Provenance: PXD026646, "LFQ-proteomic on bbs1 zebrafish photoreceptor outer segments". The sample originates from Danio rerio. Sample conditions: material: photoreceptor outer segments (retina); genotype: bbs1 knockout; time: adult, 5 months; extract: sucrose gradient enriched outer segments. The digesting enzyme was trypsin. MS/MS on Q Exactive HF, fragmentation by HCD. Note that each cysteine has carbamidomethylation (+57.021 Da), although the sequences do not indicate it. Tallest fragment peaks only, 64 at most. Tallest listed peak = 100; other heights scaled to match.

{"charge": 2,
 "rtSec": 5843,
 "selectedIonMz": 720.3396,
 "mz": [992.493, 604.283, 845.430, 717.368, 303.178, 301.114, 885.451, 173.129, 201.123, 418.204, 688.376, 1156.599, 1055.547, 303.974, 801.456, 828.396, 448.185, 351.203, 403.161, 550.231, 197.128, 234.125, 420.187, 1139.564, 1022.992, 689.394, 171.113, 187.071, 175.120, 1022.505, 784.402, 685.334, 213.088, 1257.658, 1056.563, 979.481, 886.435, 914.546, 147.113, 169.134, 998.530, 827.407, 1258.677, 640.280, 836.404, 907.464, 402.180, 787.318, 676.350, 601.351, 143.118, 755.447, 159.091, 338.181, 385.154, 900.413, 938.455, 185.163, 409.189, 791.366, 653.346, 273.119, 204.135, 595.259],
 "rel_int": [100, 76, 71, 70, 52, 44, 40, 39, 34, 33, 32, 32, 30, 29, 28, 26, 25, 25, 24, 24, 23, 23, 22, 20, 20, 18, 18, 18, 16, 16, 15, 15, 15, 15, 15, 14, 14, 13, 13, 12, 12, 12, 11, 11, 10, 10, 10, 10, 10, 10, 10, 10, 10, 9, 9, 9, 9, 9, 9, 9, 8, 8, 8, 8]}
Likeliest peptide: ADNFFQLWDGAR
Reliability: confident, 99%
Also possible: n/a
Mods: none; Chemical formula: C66H90N18O19; Calculated mass: 1438.6630 Da; Precursor error: +1.2 ppm; Share of listed intensity explained: 44%; Bonds covered: 9 of 11; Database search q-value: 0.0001; Species: Danio rerio; Residues whose order the peaks leave open: A1-D2, G10-A11
Annotation:
992.493: y8
604.283: y5
845.430: y7
717.368: y6
303.178: y3
301.114: b3
418.204: y4
828.396: y7-NH3
448.185: b4
420.187: a4
1139.564: y9
187.071: b2
175.120: y1
827.407: y7-H2O
159.091: Imm-W
409.189: internal NFF
273.119: a3
Probable second peptide in the scan: ISGWTHAM(ox)PDMIISHLFGK, charge 3, m/z 719.69; its peaks: y1 147.113, b2 201.123, y2 204.135, y3 351.203, y6 688.376, y8 914.546, y11 1257.658